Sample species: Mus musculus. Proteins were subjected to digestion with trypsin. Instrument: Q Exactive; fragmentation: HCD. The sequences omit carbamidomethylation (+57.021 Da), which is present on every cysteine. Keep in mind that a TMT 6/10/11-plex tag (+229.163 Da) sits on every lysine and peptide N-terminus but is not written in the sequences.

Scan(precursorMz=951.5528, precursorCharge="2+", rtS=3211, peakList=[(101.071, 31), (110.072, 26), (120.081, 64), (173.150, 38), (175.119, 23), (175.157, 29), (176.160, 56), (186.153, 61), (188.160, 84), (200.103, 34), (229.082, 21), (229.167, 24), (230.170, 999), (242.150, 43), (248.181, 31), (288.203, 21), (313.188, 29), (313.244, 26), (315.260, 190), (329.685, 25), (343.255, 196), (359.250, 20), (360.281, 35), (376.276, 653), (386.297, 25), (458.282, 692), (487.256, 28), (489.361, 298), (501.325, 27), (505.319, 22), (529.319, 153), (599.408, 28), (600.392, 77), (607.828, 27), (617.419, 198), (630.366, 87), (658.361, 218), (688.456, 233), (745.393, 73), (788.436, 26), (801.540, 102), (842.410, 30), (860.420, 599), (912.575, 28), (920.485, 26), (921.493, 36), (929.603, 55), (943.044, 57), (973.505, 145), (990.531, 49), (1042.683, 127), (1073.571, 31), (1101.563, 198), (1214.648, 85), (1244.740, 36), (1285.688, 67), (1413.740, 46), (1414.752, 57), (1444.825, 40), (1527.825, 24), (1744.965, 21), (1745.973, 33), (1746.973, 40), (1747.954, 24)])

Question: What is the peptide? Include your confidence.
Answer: {"LDAESDLQLAQIK": "confident"}

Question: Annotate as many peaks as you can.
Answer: 101.071 (imm(Q)) | 200.103 (internal AQ) | 230.170 (intact tag) | 242.150 (internal LQ) | 313.188 (internal QLA) | 315.260 (a1) | 343.255 (b1) | 359.250 (y1-NH3) | 376.276 (y1) | 458.282 (b2) | 489.361 (y2) | 501.325 (a3) | 529.319 (b3) | 599.408 (y3-H2O) | 600.392 (y3-NH3) | 617.419 (y3) | 630.366 (a4) | 658.361 (b4) | 688.456 (y4) | 745.393 (b5) | 801.540 (y5) | 842.410 (b6-H2O) | 860.420 (b6) | 912.575 (y6-NH3) | 929.603 (y6) | 943.044 (p-NH3(2+)) | 973.505 (b7) | 1042.683 (y7) | 1073.571 (a8) | 1101.563 (b8) | 1214.648 (b9) | 1244.740 (y9) | 1285.688 (b10) | 1413.740 (b11) | 1414.752 (b11+i) | 1444.825 (y11)